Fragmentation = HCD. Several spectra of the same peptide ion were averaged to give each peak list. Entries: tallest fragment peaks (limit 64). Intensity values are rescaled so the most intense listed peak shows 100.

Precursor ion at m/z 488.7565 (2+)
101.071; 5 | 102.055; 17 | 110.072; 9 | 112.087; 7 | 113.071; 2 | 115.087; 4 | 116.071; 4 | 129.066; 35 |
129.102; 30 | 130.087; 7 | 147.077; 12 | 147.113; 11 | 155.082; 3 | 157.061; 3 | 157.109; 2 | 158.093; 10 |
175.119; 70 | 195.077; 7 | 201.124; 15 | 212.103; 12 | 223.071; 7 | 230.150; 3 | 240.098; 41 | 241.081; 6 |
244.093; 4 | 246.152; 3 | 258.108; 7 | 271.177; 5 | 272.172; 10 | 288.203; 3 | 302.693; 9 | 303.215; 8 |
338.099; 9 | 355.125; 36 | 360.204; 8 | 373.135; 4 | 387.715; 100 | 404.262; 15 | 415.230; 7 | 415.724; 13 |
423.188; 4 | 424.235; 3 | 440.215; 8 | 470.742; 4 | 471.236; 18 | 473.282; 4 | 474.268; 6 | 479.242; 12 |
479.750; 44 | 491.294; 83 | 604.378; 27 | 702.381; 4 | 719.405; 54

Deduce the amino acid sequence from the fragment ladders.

The precursor m/z of 488.7565 at charge 2+ translates to a neutral mass of 975.498 Da.

The y series goes from the C-terminus, and its starting value is water plus a proton (19.018):
y1 175.119: +156.101 = R
y2 303.215: +128.096 = K
y3 404.262: +101.047 = T
y4 491.294: +87.032 = S
y5 604.378: +113.084 = L/I
y6 719.405: +115.027 = D
From the end of the y ladder to the whole peptide (MH+): 257.10 = maybe A + W, or E + Q; order not shown

b series (read from the N-terminus; start 1.007, a proton):
b2 258.108: +257.101 = maybe A + W, or E + Q; order not shown
b3 373.135: +115.027 = D

Putting the steps together: (257.101 Da)DLSTKR. This is not a full sequence. Any L could be I.

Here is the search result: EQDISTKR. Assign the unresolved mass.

257.101 = EQ (calculated 257.101)
The whole peptide comes to 975.499 Da, against 975.498 measured.

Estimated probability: 0.99
Explained peaks:
* 101.071 = Q immonium
* 102.055 = a1
* 112.087 = R-NH3 immonium
* 157.109 = y1-H2O
* 158.093 = y1-NH3
* 175.119 = y1
* 201.124 = internal IS
* 230.150 = internal TK
* 240.098 = b2-H2O
* 241.081 = b2-NH3
* 244.093 = internal QD
* 246.152 = y4(2+)
* 258.108 = b2
* 302.693 = y5(2+)
* 303.215 = y2
* 355.125 = b3-H2O
* 360.204 = y6(2+)
* 373.135 = b3
* 404.262 = y3
* 415.230 = y7-H2O(2+)
* 415.724 = y7-NH3(2+)
* 424.235 = y7(2+)
* 473.282 = y4-H2O
* 474.268 = y4-NH3
* 479.750 = p-H2O(2+)
* 491.294 = y4
* 604.378 = y5
* 702.381 = y6-NH3
* 719.405 = y6